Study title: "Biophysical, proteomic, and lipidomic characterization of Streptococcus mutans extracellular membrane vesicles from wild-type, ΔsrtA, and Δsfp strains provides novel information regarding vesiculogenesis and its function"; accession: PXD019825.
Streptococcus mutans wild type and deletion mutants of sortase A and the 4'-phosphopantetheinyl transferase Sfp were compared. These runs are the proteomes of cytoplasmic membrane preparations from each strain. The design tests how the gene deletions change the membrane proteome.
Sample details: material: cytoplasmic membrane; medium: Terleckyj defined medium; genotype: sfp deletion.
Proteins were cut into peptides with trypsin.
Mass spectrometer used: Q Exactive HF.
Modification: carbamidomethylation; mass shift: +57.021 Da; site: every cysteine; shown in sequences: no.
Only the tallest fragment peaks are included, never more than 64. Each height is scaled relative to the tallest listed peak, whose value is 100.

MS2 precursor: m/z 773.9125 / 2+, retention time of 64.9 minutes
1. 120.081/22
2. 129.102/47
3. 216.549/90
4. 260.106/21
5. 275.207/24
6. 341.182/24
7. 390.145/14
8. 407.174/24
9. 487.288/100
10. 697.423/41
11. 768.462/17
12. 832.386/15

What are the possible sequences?
QMFMQLAPIPDKK
Estimated probability: 0.99
Close rivals: none close

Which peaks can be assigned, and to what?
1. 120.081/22 imm. F
2. 129.102/47 y(1)-H2O
3. 216.549/90 none
4. 260.106/21 b(2)
5. 275.207/24 y(2)
6. 341.182/24 internal PDK
7. 390.145/14 b(3)-NH3
8. 407.174/24 b(3)
9. 487.288/100 y(4)
10. 697.423/41 y(6)
11. 768.462/17 y(7)
12. 832.386/15 b(7)-H2O

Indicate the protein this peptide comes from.
Translation initiation factor IF-3 (infC, Q8DV22), residues 164 to 176.

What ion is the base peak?
Ion y(4) is the peak at m/z 487.288: the last 4 residues (PDKK), charge 1+.

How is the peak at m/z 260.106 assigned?
m/z: 260.106 | Ion: b(2) | Description: the first 2 residues (QM), charge 1+

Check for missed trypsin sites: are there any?
missed=1; after K12.